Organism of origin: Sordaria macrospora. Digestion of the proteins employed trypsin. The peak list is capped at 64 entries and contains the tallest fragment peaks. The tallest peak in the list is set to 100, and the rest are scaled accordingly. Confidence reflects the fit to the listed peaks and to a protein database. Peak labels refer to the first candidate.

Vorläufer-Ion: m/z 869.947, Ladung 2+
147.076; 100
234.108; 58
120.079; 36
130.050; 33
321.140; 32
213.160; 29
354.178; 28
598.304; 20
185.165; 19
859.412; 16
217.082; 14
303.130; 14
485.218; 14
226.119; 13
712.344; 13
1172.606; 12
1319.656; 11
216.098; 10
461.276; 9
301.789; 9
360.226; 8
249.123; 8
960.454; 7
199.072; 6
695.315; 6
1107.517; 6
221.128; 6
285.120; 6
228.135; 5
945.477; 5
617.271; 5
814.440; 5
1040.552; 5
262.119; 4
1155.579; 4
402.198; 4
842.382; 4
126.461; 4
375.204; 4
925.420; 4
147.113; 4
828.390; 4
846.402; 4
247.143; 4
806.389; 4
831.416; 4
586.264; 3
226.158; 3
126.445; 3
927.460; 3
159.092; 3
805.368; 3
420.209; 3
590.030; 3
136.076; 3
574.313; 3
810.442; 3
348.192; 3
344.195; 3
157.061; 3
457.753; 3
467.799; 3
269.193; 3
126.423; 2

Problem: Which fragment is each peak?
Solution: 147.08 = y1 | 234.11 = y2 | 321.14 = y3 | 420.21 = y4 | 213.16 = b2 | 360.23 = b3 | 461.28 = b4 | 814.44 = b7 | 945.48 = b8 | 1172.61 = b10 | 1319.66 = b11 | 130.05 = y1-NH3 | 216.10 = y2-H2O | 217.08 = y2-NH3 | 303.13 = y3-H2O | 402.20 = y4-H2O | 927.46 = b8-H2O | 1040.55 = b9-H2O | 1155.58 = b10-NH3 | 185.17 = a2 | 221.13 = int FT-CO | 226.12 = int PQ | 228.14 = int LN | 247.14 = int VF | 249.12 = int FT | 262.12 = int NF | 348.19 = int VFT | 354.18 = int PQQ | 375.20 = int LNF | 485.22 = int PQQM | 598.30 = int PQQML | 712.34 = int PQQMLN | 120.08 = imm(F)

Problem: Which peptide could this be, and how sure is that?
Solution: LVFTPQQMLNFVSSQ (0.99)